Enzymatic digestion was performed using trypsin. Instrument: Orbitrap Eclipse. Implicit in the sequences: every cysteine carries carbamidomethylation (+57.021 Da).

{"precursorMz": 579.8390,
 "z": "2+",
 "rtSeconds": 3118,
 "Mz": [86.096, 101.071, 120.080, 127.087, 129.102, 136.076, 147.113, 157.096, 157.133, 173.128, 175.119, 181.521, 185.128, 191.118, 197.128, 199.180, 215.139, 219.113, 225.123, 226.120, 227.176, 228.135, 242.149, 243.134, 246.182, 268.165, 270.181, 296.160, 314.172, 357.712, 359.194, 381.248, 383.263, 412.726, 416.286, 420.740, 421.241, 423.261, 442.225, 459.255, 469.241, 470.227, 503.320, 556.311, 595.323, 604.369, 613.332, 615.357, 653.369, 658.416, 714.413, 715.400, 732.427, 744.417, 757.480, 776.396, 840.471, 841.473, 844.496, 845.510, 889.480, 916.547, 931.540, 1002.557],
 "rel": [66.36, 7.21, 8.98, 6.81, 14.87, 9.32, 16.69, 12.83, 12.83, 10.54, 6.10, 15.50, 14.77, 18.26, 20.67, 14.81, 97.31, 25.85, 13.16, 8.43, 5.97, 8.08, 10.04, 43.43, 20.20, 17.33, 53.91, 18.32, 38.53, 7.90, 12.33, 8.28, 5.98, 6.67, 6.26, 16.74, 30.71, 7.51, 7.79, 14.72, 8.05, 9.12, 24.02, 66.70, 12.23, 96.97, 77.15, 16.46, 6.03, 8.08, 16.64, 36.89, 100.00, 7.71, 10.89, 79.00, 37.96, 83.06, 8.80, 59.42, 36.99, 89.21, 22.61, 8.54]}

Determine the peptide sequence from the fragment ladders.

Precursor neutral mass is 1157.663 Da (m/z 579.8390, charge state 2+).

In the y series, reading runs from the C-terminus and begins at water plus a proton (19.018):
y1 147.113: +128.095 = K
y2 246.182: +99.069 = V
y4 416.286: +170.104 = maybe A + V, or G + L/I; order not shown
y5 503.320: +87.034 = S
y6 604.369: +101.049 = T
y7 732.427: +128.058 = Q
y8 845.510: +113.083 = L/I
y9 916.547: +71.037 = A
From the last y ion up to MH+: 242.12 = maybe E + L/I, or K + N; order not shown

b ladder as read from the N-terminus, with a proton (1.007) as the base:
b2 243.134: +242.127 = maybe E + L/I, or K + N; order not shown
b3 314.172: +71.038 = A

Together the steps give {242.127}ALQTS{170.104}VK, with each open stretch written as its mass. L = Leu or Ile.

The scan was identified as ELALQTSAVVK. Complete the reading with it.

242.127 Da is EL, whose residues add up to 242.127.
170.104 Da is AV, whose residues add up to 170.106.
Total: 1157.666 Da calculated, 1157.663 Da from the precursor.

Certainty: almost certain
Annotated peaks:
mz,ion
732.43,y7
215.14,a2
604.37,y6
916.55,y9
86.10,imm. L/I
845.51,y8
270.18,int. AVV
243.13,b2
314.17,b3
715.40,y7-NH3
503.32,y5
246.18,y2
296.16,b3-H2O
147.11,y1
714.41,y7-H2O
129.10,y1-H2O
185.13,int. LA
225.12,b2-H2O
157.13,int. LA-CO
359.19,int. TSAV
242.15,int. LQ
357.71,y7-H2O(2+)
423.26,y8(2+)
101.07,imm. Q
416.29,y4